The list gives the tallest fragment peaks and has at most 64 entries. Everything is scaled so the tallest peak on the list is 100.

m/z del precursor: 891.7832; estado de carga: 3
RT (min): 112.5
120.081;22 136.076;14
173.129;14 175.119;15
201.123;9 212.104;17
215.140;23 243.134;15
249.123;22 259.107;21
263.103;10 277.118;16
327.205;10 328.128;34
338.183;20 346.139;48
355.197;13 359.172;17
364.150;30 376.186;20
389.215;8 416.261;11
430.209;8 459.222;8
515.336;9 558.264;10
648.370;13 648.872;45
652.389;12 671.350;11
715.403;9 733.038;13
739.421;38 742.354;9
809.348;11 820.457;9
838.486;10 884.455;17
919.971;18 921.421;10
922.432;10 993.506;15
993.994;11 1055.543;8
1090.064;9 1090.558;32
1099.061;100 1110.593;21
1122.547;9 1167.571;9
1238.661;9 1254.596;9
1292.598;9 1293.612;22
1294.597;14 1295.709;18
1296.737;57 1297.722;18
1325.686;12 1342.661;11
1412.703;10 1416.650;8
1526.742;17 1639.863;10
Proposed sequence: EFSIPNFAQLNSSQSNAVSHVLQR
Estimated probability: 0.99
Elemental formula: C116H181N35O38; Intensity explained: 55%; Bond coverage: 18 of 23; Measured neutral mass: 2672.328 Da
Ions assigned:
120.08 → Imm-F
173.13 → int SI-CO
175.12 → y1
201.12 → int SI
212.10 → int PN
249.12 → a2
259.11 → b2-H2O
277.12 → b2
346.14 → b3-H2O
359.17 → int PNF
364.15 → b3
416.26 → y3
430.21 → int PNFA
459.22 → b4-H2O
515.34 → y4
558.26 → int PNFAQ
652.39 → y5
671.35 → int PNFAQL
739.42 → y6
838.49 → y7
884.46 → y16^2
919.97 → y17^2
993.51 → y18^2
1090.06 → y20-H2O^2
1090.56 → y20-NH3^2
1099.06 → y20^2
1110.59 → y10
1238.66 → y11
1325.69 → y12
1412.70 → y13
1526.74 → y14
1639.86 → y15

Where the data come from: The digestion used trypsin. MS/MS fragmentation: HCD.